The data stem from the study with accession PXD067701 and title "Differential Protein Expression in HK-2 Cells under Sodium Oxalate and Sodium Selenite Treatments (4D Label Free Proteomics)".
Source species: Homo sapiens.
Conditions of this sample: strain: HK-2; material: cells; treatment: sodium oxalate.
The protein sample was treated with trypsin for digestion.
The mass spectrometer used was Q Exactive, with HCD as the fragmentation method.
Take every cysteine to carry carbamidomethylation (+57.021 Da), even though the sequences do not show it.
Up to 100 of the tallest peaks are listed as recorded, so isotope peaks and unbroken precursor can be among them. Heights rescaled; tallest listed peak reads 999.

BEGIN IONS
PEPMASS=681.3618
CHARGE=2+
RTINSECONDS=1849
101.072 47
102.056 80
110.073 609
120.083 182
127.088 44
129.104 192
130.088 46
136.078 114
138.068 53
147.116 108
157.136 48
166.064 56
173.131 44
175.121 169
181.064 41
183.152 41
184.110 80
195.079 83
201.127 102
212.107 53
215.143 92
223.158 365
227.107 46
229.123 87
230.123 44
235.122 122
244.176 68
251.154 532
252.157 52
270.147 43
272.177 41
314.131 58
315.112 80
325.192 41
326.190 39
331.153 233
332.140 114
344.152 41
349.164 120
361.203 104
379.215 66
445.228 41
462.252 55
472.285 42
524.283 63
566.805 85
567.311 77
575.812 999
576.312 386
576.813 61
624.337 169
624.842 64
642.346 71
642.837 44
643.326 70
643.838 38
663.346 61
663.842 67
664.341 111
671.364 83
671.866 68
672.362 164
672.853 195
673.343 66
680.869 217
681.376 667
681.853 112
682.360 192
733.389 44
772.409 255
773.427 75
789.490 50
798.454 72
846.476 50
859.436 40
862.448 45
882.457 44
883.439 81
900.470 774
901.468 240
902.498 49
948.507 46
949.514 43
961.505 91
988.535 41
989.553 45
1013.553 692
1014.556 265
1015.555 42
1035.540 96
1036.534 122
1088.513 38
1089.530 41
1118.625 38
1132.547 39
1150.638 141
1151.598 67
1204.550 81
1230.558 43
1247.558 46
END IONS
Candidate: NPHLQTFTFTR
Reliability: very high
Modifications: none; Calculated mass: 1360.6888 Da; Precursor error: +14.9 ppm; Intensity explained: 61%; Cleavages seen: 8 of 10; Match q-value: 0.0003; Organism: Homo sapiens
Ions assigned:
immonium Q	101.072
immonium H	110.073
immonium F	120.083
y1	175.121
a2	184.110
b2-NH3	195.079
b2	212.107
internal HL-CO	223.158
internal PH	235.122
internal HL	251.154
internal HL M+1	252.157
b3-H2O	331.153
b3-NH3	332.140
b3	349.164
internal HLQ	379.215
b4-NH3	445.228
b4	462.252
y4	524.283
y9-H2O 2+	566.805
y9-H2O 2+ M+1	567.311
y9 2+	575.812
y9 2+ M+1	576.312
y9 2+ M+2	576.813
y10 2+	624.337
y10 2+ M+1	624.842
y5	671.364
prec-H2O 2+	672.362
prec-NH3 2+	672.853
b6-H2O	673.343
y6	772.409
y7-H2O	882.457
y7-NH3	883.439
y7	900.470
y7 M+1	901.468
y8	1013.553
y8 M+1	1014.556
y8 M+2	1015.555